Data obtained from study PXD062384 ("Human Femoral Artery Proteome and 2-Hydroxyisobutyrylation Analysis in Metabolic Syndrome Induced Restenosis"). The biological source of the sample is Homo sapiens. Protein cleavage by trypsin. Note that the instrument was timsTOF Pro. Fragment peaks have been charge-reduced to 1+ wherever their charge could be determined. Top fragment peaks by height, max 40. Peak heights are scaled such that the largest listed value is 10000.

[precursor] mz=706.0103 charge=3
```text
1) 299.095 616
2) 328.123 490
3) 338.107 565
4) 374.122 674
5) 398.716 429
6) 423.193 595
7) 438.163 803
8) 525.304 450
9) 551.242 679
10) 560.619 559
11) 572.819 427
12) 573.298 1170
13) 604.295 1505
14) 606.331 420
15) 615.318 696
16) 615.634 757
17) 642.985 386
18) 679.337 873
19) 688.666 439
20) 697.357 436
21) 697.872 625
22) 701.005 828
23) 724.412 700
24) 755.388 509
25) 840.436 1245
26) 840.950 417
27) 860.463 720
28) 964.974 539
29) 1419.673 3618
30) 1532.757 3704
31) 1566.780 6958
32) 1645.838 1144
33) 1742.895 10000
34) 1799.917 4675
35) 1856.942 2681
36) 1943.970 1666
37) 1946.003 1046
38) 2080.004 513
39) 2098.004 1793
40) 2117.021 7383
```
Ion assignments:
860.463	y8+
1419.673	y13+
1532.757	y14+
1645.838	y15+
1742.895	y16+
1799.917	y17+
1856.942	y18+
1943.970	y19+
697.357	b8+
679.337	b8-H2O+
Peptide call: GDSGGPLLC(cam)N(deam)NVAHGIVSYGK (weak) or GDSGGPLLC(cam)NN(deam)VAHGIVSYGK (weak)
These differ only in where the modification sits.
Protein match: Cathepsin G (CTSG, P08311); Organism: Homo sapiens; Neutral mass: 2115.009 Da